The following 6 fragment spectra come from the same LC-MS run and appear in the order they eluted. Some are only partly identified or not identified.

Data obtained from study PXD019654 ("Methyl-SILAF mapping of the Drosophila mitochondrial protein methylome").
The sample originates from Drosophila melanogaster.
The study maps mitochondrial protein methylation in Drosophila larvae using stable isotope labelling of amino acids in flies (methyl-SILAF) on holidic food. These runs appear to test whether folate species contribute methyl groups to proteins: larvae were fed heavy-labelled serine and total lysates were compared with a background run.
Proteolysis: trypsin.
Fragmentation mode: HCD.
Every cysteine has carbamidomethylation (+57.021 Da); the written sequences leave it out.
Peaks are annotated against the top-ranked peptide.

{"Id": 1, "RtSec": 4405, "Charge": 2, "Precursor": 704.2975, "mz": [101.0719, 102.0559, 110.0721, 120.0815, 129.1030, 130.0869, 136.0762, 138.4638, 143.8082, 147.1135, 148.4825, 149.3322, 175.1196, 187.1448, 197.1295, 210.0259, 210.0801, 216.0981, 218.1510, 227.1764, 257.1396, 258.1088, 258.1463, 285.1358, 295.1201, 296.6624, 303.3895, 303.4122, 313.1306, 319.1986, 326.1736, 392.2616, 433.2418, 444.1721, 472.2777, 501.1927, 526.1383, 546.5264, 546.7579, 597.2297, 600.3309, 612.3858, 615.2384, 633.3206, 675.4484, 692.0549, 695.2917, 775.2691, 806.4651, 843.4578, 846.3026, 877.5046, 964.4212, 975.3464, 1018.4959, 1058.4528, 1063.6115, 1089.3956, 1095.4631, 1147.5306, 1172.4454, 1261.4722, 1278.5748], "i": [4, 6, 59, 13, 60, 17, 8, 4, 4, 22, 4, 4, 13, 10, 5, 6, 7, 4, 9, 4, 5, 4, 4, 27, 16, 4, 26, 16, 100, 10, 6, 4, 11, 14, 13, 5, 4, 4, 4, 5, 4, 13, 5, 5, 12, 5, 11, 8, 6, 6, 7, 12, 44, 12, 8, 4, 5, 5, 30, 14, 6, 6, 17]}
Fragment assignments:
- 147.1135: y1
- 218.1510: y2
- 319.1986: y3
- 433.2418: y4
- 633.3206: y6
- 964.4212: y9
- 1095.4631: y10
- 313.1306: b2
- 444.1721: b3
- 501.1927: b4
- 615.2384: b5
- 775.2691: b6
- 846.3026: b7
- 975.3464: b8
- 1089.3956: b9
- 1261.4722: b11
- 129.1030: y1-H2O
- 130.0869: y1-NH3
- 295.1201: b2-H2O
- 597.2297: b5-H2O
- 285.1358: a2
- 695.2917: prec-H2O^2
- 216.0981: NT internal
- 102.0559: imm(E)
- 110.0721: imm(H)
- 120.0815: imm(F)
Putative IDs:
#1 [+27.9949]-FHMGNCAENTAK	good, 85%
Calculated mass: 1406.5707 Da
Explained intensity: 65%
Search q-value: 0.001
Taxon: Drosophila melanogaster
Observed mass: 1406.580 Da

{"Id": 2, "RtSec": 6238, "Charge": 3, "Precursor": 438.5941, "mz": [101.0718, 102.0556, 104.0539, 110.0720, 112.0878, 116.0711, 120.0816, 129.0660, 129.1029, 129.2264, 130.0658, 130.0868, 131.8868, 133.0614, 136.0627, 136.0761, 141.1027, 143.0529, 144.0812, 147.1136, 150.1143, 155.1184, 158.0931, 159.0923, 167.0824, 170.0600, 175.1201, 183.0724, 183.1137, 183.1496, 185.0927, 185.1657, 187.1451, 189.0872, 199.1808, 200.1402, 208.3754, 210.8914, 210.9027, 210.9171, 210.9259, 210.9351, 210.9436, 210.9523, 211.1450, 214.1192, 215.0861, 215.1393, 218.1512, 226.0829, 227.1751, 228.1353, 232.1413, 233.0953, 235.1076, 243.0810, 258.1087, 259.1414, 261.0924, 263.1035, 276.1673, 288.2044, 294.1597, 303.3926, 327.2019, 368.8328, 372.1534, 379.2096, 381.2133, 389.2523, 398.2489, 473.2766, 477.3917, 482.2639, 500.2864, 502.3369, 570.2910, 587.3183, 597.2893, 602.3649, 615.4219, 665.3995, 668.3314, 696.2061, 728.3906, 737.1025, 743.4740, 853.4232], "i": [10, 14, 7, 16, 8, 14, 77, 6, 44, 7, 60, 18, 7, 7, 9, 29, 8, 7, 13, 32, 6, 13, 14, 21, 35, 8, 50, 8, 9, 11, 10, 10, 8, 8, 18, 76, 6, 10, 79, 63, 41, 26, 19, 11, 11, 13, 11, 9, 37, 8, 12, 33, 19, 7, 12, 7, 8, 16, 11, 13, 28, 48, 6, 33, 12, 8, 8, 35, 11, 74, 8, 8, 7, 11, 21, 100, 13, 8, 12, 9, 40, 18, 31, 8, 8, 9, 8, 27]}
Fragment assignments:
- 175.1201: y1
- 276.1673: y2
- 389.2523: y3
- 502.3369: y4
- 615.4219: y5
- 743.4740: y6
- 228.1353: b2
- 327.2019: b3
- 570.2910: b5
- 158.0931: y1-NH3
- 259.1414: y2-NH3
- 200.1402: a2
- 372.1534: NEQ internal
- 101.0718: imm(Q)
- 102.0556: imm(E)
- 112.0878: imm(R-NH3)
Putative IDs:
#1 NIVNEQILLTR picked at isotope +1	firm, 99%
Calculated mass: 1311.7510 Da
Explained intensity: 28%
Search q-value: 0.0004
Observed mass: 1312.760 Da (M+1 peak)

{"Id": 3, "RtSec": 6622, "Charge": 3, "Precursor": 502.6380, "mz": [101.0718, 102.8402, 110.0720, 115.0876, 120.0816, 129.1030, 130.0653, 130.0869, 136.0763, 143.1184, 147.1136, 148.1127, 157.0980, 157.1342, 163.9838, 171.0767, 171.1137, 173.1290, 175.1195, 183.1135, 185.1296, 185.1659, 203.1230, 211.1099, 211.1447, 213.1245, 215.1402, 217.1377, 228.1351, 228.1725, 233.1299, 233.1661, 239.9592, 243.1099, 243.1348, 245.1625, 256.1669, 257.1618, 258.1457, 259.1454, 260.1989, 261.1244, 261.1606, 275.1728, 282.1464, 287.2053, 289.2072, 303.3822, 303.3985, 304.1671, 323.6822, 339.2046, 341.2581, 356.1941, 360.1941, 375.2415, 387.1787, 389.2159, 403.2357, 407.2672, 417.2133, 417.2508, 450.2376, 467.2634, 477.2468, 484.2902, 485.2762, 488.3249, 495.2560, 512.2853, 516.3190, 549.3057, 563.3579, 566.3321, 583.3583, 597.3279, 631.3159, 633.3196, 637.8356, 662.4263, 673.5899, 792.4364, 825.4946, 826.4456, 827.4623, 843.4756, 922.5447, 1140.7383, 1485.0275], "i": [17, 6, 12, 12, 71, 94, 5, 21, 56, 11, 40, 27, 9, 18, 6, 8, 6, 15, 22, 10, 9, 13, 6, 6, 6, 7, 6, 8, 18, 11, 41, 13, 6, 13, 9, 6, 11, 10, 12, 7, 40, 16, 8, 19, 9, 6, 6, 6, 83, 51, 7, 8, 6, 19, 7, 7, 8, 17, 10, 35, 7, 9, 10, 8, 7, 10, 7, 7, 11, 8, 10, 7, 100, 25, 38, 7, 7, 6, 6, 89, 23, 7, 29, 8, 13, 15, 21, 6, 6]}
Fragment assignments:
- 147.1136: y1
- 260.1989: y2
- 407.2672: y3
- 563.3579: y5
- 662.4263: y6
- 825.4946: y7
- 922.5447: y8
- 228.1725: b2
- 341.2581: b3
- 583.3583: b5
- 843.4756: b7
- 129.1030: y1-H2O
- 130.0869: y1-NH3
- 488.3249: y4-H2O
- 211.1447: b2-NH3
- 566.3321: b5-NH3
- 826.4456: b7-NH3
- 256.1669: VGV internal
- 304.1671: GVF internal
- 356.1941: LNQ internal
- 360.1941: PYV internal
- 403.2357: VGVF internal
- 417.2133: PYVG internal
- 417.2508: GVFL internal
- 484.2902: KLNQ internal
- 101.0718: imm(Q)
- 120.0816: imm(F)
- 136.0763: imm(Y)
Putative IDs:
#1 VKLNQPYVGVFLK picked at isotope +1	firm, 99%
Calculated mass: 1503.8813 Da
Explained intensity: 55%
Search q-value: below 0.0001
Taxon: Drosophila melanogaster
Observed mass: 1504.892 Da (M+1 peak)

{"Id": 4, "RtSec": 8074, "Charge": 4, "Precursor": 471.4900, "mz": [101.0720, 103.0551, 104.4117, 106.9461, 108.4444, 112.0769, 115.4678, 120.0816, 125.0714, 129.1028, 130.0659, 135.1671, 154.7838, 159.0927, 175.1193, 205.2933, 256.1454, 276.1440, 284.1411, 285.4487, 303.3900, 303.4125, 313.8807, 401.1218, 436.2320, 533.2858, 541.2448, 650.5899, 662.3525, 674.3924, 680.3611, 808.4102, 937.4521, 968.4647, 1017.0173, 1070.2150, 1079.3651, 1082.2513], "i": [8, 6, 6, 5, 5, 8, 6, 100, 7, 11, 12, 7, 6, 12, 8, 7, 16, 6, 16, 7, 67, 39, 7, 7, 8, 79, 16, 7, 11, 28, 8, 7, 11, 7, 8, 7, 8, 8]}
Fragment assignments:
- 175.1193: y1
- 436.2320: y3
- 533.2858: y4
- 680.3611: y5
- 808.4102: y6
- 937.4521: y7
- 662.3525: b6
- 256.1454: PW-CO internal
- 284.1411: PW internal
- 541.2448: PWEQ internal
- 101.0720: imm(Q)
- 120.0816: imm(F)
- 159.0927: imm(W)
Putative IDs:
#1 KFDLSAPWEQFPNFR picked at isotope +1	firm, 99%
Calculated mass: 1880.9210 Da
Explained intensity: 51%
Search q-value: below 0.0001
Taxon: Drosophila melanogaster
Observed mass: 1881.931 Da (M+1 peak)

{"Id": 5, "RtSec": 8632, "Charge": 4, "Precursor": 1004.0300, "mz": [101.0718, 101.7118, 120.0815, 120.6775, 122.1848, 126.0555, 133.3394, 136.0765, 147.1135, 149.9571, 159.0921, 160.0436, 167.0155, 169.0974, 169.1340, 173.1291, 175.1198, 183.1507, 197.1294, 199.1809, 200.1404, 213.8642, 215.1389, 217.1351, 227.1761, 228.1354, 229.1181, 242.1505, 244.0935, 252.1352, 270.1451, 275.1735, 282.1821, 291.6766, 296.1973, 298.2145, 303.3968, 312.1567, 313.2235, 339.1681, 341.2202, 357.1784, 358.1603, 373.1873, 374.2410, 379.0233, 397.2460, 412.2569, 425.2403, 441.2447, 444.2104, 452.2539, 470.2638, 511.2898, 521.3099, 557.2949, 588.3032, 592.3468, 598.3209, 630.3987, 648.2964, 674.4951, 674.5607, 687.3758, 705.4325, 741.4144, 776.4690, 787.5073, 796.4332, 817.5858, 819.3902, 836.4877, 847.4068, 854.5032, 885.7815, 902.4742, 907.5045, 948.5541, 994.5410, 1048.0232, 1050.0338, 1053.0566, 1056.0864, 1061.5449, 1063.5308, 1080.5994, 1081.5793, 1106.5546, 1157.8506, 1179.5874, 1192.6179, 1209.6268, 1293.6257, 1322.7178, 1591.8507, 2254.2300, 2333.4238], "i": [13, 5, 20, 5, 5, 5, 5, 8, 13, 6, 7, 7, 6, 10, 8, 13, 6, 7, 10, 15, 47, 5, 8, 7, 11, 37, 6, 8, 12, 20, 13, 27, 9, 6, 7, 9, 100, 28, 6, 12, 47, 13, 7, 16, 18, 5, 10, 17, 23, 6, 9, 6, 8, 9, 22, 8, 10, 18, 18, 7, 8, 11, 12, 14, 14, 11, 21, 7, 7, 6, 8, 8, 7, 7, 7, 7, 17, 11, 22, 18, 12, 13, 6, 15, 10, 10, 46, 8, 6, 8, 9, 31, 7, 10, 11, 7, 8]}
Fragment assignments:
- 147.1135: y1
- 275.1735: y3
- 374.2410: y4
- 521.3099: y5
- 592.3468: y6
- 705.4325: y7
- 776.4690: y8
- 907.5045: y9
- 994.5410: y10
- 1081.5793: y11
- 1209.6268: y12
- 1322.7178: y13
- 1591.8507: y16
- 796.4332: y16^2
- 228.1354: b2
- 341.2202: b3
- 412.2569: b4
- 598.3209: b6
- 1061.5449: b20^2
- 1192.6179: y12-NH3
- 200.1404: a2
- 313.2235: a3
- 242.1505: AVA internal
- 252.1352: PAT-H2O internal
- 270.1451: PAT internal
- 298.2145: LLA internal
- 339.1681: LNE-H2O internal
- 357.1784: LNE internal
- 397.2460: VISP internal
- 511.2898: PATIQ internal
- 101.0718: imm(Q)
- 120.0815: imm(F)
- 136.0765: imm(Y)
Putative IDs:
#1 NLLAADLYNAVAADHLNENVVISPATIQSSMALAFVGAK picked at isotope +1	fair, 65%
#2 NLLAADLYNAVAADHLNEN[+0.9840]VVISPATIQSSMALAFVGAK	speculative, 10%
#3 NLLAADLYN[+0.9840]AVAADHLNENVVISPATIQSSMALAFVGAK	speculative, 5%
#4 NLLAADLYNAVAADHLN[+0.9840]ENVVISPATIQSSMALAFVGAK	speculative, 5%
Taxon: Drosophila melanogaster
Observed mass: 4012.091 Da (M+1 peak)

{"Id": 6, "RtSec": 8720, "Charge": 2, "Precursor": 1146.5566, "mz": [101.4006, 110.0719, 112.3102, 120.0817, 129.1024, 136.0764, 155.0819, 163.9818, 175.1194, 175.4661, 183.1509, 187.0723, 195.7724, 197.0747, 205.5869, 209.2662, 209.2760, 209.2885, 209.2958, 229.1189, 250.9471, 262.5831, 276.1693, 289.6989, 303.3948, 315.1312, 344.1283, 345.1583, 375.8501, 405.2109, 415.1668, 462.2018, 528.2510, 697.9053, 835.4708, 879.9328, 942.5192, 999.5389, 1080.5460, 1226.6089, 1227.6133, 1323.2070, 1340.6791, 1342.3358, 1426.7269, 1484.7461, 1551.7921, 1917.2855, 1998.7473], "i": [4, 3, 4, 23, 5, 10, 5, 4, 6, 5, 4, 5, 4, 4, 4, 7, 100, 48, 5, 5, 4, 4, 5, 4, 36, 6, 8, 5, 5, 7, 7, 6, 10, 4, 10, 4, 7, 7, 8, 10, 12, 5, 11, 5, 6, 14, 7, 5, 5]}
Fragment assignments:
- 175.1194: y1
- 276.1693: y2
- 405.2109: y3
- 835.4708: y7
- 1226.6089: y10
- 1426.7269: y12
- 315.1312: b4
- 462.2018: b5
- 120.0817: imm(F)
- 1227.6133: y10+i
Putative IDs:
#1 AGGEFMDVGSLFEDFGLIETR picked at isotope +2	good, 90%
Calculated mass: 2289.0623 Da
Explained intensity: 19%
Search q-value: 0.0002
Observed mass: 2291.099 Da (M+2 peak)